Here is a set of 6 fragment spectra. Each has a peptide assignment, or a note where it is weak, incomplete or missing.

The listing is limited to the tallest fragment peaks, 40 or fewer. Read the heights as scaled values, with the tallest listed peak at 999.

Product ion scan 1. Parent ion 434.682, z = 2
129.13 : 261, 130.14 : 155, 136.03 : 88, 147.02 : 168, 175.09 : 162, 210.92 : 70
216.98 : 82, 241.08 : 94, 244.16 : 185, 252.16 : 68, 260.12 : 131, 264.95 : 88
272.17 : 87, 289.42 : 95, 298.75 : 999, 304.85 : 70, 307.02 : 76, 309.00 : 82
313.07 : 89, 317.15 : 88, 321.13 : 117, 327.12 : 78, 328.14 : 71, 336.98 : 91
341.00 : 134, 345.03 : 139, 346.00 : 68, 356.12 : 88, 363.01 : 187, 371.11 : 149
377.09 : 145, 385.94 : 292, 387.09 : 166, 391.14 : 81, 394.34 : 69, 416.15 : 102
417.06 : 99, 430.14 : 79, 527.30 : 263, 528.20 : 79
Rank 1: unidentified

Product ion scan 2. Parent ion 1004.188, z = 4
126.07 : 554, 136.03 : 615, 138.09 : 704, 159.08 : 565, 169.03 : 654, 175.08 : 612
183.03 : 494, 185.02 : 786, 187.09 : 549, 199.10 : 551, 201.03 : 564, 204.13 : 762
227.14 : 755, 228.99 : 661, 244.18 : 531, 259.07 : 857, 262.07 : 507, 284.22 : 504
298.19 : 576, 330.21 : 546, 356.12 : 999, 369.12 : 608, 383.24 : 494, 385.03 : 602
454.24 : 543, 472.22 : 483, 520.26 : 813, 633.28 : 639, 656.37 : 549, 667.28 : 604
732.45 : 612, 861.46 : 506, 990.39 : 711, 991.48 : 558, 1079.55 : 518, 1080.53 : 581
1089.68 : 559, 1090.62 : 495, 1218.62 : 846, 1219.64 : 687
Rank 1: no confident match

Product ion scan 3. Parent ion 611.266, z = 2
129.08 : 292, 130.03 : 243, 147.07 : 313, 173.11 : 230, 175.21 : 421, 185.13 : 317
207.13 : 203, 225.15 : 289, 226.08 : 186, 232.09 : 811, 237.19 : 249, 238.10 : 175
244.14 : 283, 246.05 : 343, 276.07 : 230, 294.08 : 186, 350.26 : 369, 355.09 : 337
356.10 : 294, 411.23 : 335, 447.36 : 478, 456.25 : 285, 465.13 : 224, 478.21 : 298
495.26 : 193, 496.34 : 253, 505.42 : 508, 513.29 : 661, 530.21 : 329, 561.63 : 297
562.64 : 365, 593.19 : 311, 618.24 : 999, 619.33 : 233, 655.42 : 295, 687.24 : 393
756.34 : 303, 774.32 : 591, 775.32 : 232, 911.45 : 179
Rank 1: IVHSS(ph)PSSDGR
Certainty: 90%
Not ruled out: IVHS(ph)SPSSDGR, probability 10%
Share of listed intensity explained: 42%
Assigned peaks (top candidate):
* 175.21 = y1
* 232.09 = y2
* 618.24 = y6
* 505.42 = y9²⁺
* 350.26 = b3
* 687.24 = y7-H3PO4
* 774.32 = y8-H3PO4
* 911.45 = y9-H3PO4
* 456.25 = y9-H3PO4²⁺
* 185.13 = a2
* 562.64 = prec-H3PO4²⁺
* 619.33 = y6 M+1
* 775.32 = y8-H3PO4 M+1

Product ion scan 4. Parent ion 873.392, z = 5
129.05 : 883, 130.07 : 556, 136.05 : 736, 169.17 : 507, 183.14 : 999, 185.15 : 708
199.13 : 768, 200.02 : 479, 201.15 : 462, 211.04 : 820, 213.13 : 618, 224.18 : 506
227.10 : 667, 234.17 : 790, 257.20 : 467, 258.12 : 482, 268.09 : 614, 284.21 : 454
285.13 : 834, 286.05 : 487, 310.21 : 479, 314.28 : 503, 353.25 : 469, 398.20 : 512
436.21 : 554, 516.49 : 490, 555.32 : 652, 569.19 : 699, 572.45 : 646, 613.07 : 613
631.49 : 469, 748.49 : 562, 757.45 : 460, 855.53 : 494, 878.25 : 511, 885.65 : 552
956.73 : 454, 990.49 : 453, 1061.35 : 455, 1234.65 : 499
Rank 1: no reliable match

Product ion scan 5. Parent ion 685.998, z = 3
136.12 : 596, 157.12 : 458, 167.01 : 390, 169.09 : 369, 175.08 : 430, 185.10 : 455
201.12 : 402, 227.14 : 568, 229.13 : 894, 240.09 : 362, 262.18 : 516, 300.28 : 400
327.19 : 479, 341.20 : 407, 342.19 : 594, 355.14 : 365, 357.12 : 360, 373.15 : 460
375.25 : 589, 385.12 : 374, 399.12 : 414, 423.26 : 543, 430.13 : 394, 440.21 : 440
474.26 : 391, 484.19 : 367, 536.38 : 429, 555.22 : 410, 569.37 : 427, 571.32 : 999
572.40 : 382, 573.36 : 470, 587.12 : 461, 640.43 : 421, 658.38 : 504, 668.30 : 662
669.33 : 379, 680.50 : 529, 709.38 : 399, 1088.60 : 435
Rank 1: unidentified

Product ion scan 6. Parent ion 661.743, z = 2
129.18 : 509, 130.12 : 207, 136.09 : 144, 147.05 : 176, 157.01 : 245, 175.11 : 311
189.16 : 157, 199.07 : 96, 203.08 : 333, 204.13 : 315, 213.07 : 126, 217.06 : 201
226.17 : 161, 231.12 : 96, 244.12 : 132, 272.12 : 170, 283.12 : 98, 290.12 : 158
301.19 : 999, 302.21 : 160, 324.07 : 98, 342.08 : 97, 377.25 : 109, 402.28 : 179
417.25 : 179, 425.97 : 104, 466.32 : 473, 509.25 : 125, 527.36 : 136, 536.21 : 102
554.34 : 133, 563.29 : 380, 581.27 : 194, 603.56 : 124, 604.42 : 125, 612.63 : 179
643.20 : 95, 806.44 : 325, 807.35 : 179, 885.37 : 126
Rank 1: SDSEGS(ph)DYTPGK
Certainty: 55%
Not ruled out: SDSEGSDYT(ph)PGK, probability 35%
Assigned peaks (top candidate):
* 147.05 = y1
* 301.19 = y3
* 402.28 = y4
* 203.08 = b2
* 290.12 = b3
* 643.20 = b6
* 129.18 = y1-H2O
* 283.12 = y3-H2O
* 806.44 = y8-H3PO4
* 272.12 = b3-H2O
* 175.11 = a2
* 136.09 = immonium Y
* 807.35 = y8-H3PO4 M+1

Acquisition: The biological source of the sample is Mus musculus. Recorded on Orbitrap Fusion Lumos. MS2 resolution: low (0.5 m/z tolerance).